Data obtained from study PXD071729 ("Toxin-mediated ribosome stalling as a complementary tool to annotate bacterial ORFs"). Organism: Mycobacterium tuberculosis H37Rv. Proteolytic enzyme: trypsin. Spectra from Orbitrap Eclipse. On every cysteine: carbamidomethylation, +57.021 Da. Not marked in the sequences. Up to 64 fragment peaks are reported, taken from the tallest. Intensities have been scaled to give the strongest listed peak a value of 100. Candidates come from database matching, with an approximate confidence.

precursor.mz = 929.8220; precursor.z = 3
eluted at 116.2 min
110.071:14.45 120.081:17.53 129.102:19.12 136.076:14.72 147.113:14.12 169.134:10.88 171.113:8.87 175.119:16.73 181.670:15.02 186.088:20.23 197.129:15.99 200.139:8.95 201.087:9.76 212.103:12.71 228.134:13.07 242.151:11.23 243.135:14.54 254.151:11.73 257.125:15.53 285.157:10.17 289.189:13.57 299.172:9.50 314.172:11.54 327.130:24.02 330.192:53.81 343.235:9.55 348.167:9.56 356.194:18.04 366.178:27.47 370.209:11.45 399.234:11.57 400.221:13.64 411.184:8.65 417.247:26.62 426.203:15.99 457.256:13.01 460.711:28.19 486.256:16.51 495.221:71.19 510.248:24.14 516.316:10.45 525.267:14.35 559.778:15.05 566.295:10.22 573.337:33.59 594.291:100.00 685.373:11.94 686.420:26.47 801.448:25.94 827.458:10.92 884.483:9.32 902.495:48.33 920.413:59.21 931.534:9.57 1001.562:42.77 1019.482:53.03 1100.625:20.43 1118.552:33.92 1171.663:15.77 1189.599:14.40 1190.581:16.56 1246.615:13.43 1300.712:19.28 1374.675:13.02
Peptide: DIHEVPNDVVAGQIEAVVTDIGVQAAK (confidence 99%)
Elemental formula: C121H199N33O42 | Precursor error: -0.3 ppm | Protein match: Hydroxymethylpyrimidine/phosphomethylpyrimidine kinase (thiD, P9WG77) | Protein positions: 61-87 | Species: Mycobacterium tuberculosis | Measured neutral mass: 2786.444 Da | Order not shown by the fragments: D1-H3, P6-D8
Peak identities:
110.071:14.45[imm(H)] 120.081:17.53[none] 129.102:19.12[y_1-H2O] 136.076:14.72[none] 147.113:14.12[y_1] 169.134:10.88[internal VP-CO] 171.113:8.87[internal VA] 175.119:16.73[none] 181.670:15.02[none] 186.088:20.23[internal GQ] 197.129:15.99[internal VP] 200.139:8.95[y_2-H2O] 201.087:9.76[internal EA] 212.103:12.71[internal PN] 228.134:13.07[internal VQ] 242.151:11.23[internal QI] 243.135:14.54[internal IE] 254.151:11.73[none] 257.125:15.53[internal AGQ] 285.157:10.17[internal GVQ] 289.189:13.57[y_3] 299.172:9.50[internal GQI] 314.172:11.54[internal DVV] 327.130:24.02[internal PND] 330.192:53.81[none] 343.235:9.55[none] 348.167:9.56[b_3-H2O] 356.194:18.04[internal VAGQ] 366.178:27.47[b_3] 370.209:11.45[internal AGQI] 399.234:11.57[y_4-H2O] 400.221:13.64[y_4-NH3] 411.184:8.65[none] 417.247:26.62[y_4] 426.203:15.99[internal VPND] 457.256:13.01[none] 460.711:28.19[b_8^2] 486.256:16.51[none] 495.221:71.19[b_4] 510.248:24.14[b_9^2] 516.316:10.45[y_5] 525.267:14.35[internal PNDVV] 559.778:15.05[b_10^2] 566.295:10.22[a_5] 573.337:33.59[y_6] 594.291:100.00[b_5] 685.373:11.94[none] 686.420:26.47[y_7] 801.448:25.94[y_8] 827.458:10.92[none] 884.483:9.32[y_9-H2O] 902.495:48.33[y_9] 920.413:59.21[b_8] 931.534:9.57[none] 1001.562:42.77[y_10] 1019.482:53.03[b_9] 1100.625:20.43[y_11] 1118.552:33.92[b_10] 1171.663:15.77[y_12] 1189.599:14.40[b_11] 1190.581:16.56[none] 1246.615:13.43[b_12] 1300.712:19.28[y_13] 1374.675:13.02[b_13]